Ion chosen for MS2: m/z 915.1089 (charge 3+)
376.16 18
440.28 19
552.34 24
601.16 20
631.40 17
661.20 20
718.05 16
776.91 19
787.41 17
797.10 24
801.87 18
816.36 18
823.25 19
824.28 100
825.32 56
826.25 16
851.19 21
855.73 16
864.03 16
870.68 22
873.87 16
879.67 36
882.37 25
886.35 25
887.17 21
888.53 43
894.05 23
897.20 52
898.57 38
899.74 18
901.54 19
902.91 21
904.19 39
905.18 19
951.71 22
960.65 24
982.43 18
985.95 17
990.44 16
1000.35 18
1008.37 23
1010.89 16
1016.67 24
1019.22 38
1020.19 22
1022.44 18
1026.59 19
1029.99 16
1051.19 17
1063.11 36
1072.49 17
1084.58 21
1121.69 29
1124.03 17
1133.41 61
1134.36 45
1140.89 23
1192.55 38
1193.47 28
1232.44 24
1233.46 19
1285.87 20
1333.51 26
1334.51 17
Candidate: (tmt)-VFGAGYPSLASMTVNDWYDQHR [high, 99%]
Modified residues: a TMT 6/10/11-plex tag on the N-terminus
Chemical formula: C121[13C]4H180N31[15N]O36S
Theoretical neutral mass: 2742.3063 Da
Explained intensity: 45%
Cleavages seen: 12 of 21
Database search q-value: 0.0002
Residues the ladder does not order: V1-G5, P7-S8, S11-M12, Y18-D19, Q20-R22
Explained peaks: 440.28: y3, 631.40: b11-H2O²⁺, 661.20: b5, 718.05: y5, 824.28: b6, 825.32: b6 isotope, 886.35: y6-H2O, 904.19: y6, 905.18: y6 isotope, 960.65: y16²⁺, 990.44: b8-H2O, 1008.37: b8, 1019.22: y7, 1020.19: y7 isotope, 1121.69: b9, 1133.41: y8, 1134.36: y8 isotope, 1192.55: b10, 1193.47: b10 isotope, 1232.44: y9, 1233.46: y9 isotope, 1333.51: y10, 1334.51: y10 isotope

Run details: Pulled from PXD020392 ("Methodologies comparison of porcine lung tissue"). This sample is of Sus scrofa domesticus origin. Conditions of this sample: material: lung tissue; tmt mix: control and hydrogen sulfide inhalation lung samples; fraction: fraction 4. Proteins were subjected to digestion with trypsin. Instrument and fragmentation method: Orbitrap Fusion Lumos, CID. The fragment scans are low resolution (about ±0.5 m/z).